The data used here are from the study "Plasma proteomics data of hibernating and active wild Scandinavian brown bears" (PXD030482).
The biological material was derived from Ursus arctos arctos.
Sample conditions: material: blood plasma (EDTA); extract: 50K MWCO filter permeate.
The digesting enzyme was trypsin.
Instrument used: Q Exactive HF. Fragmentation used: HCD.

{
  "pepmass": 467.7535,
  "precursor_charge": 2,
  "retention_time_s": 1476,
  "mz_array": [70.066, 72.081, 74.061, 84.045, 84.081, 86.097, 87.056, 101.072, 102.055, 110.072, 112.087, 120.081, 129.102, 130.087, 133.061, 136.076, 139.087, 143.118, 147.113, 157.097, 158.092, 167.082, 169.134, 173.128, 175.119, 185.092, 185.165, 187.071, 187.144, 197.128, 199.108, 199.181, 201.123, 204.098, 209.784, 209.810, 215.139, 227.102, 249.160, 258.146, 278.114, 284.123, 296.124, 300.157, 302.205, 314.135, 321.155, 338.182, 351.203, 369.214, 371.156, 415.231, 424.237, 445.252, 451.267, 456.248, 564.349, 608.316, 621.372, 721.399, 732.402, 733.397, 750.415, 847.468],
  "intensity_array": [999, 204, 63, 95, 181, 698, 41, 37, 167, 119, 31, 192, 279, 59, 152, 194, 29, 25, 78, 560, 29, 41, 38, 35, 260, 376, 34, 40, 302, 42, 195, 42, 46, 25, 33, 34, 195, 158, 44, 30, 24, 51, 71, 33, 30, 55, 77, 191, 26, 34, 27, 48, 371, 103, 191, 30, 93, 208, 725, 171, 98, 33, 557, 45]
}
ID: SPEGLIYR
Estimated confidence: very strong
Calculated mass: 933.4920 Da
Precursor mass error: +0.5 ppm
Backbone bonds with an ion: 7 of 7
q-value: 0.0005
Measured neutral mass: 933.492 Da
Specificity: one end was not made by the enzyme
Stretches of unproven order: none
Interpreted peaks: imm P (70.07) | imm E-H2O (84.05) | imm L/I (86.10) | imm E (102.06) | imm R-NH3 (112.09) | imm Y (136.08) | a2 (157.10) | y1-NH3 (158.09) | b2-H2O (167.08) | y1 (175.12) | b2 (185.09) | int(EG) (187.07) | int(PE-CO) (199.11) | int(PE) (227.10) | int(PEG) (284.12) | b3-H2O (296.12) | int(EGL) (300.16) | b3 (314.14) | y2-NH3 (321.16) | y2 (338.18) | b4 (371.16) | y7-H2O^2 (415.23) | y7^2 (424.24) | y3 (451.27) | y4 (564.35) | y5 (621.37) | y6-H2O (732.40) | y6 (750.42) | y7 (847.47)